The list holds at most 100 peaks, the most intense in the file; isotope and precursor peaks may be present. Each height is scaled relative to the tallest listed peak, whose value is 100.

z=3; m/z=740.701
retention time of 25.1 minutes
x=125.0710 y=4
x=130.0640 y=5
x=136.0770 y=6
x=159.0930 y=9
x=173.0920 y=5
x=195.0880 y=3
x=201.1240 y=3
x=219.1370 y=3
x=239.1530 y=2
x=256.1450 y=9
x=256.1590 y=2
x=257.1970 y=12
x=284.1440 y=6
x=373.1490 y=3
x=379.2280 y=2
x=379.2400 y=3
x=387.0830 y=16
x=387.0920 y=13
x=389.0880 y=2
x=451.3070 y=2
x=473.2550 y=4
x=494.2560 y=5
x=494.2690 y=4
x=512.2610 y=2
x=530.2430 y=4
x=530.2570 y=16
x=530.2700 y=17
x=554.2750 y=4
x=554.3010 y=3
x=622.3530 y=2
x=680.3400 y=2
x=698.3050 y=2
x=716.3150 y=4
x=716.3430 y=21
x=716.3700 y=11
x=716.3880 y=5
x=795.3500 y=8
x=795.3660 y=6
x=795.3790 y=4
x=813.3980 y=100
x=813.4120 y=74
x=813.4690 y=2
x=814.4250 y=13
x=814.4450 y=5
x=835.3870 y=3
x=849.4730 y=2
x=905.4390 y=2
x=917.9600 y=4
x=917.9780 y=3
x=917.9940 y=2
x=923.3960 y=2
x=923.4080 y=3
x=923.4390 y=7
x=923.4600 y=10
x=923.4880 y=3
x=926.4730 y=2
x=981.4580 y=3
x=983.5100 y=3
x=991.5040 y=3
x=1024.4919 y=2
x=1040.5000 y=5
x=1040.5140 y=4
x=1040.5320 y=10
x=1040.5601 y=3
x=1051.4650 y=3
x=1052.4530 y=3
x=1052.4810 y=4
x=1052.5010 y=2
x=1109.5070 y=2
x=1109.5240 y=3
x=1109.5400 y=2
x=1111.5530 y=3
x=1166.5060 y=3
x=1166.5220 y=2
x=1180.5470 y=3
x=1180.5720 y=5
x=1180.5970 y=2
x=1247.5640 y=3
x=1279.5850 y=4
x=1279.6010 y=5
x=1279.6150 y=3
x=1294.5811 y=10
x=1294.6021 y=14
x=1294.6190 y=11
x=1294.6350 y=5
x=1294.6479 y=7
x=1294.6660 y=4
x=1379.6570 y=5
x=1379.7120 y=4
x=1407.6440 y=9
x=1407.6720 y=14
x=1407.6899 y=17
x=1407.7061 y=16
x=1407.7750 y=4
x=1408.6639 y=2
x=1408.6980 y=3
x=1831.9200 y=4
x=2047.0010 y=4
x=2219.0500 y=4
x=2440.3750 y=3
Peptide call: KPPLADGEDWAGGLPWGGRSPG
Certainty: 99%
Calculated monoisotopic mass: 2219.0760 Da | From protein: Interleukin-21 receptor (IL21R, Q9HBE5) | Protein positions: 450-471 | Taxon: Homo sapiens | Observed mass: 2219.081 Da | Stretches of unproven order: K1-D6, G7-D9, G18-S20, P21-G22
Fragment annotation:
ion	m/z
y8	813.3980
y7	716.3430
y6	530.2700
b14	1407.6899
b13	1294.6021
y11	1040.5320
imm. W	159.0930
b9	923.4390
y2	173.0920
b11	1180.5720
int PPLAD	494.2560
y8-18	795.3790
y5	473.2550
b10	1109.5240
int DWA	373.1490
y13-18	1279.6150
y12	1111.5530
y10	983.5100
y6-18	512.2610
b9-18	905.4390
y9	926.4730
b6	622.3530
b20^2	1024.4919

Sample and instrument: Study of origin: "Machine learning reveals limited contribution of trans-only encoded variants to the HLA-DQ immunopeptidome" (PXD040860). The sample was sourced from Homo sapiens. HLA-DQ-bound peptides were purified with an HLA-DQ-specific antibody from 16 HLA-homozygous B lymphoblastoid cell lines covering 14 frequent HLA-DQ molecules. The data were used to train and evaluate a peptide presentation predictor and to test whether trans-only HLA-DQ alpha/beta variants contribute to the HLA-DQ immunopeptidome. Each cell line's eluate was fractionated by reversed-phase HPLC, and each fraction was run separately. Sample details: run type: fraction series; strain: IHW09090; material: HLA-homozygous B lymphoblastoid cells; medium: RPMI with 15% fetal bovine serum and sodium pyruvate; extract: HLA-DQ-bound peptides (SPVL3 antibody affinity eluate); fraction: RP-HPLC fraction 24. The experiment did not involve protease digestion of the sample. Instrument: TripleTOF 5600.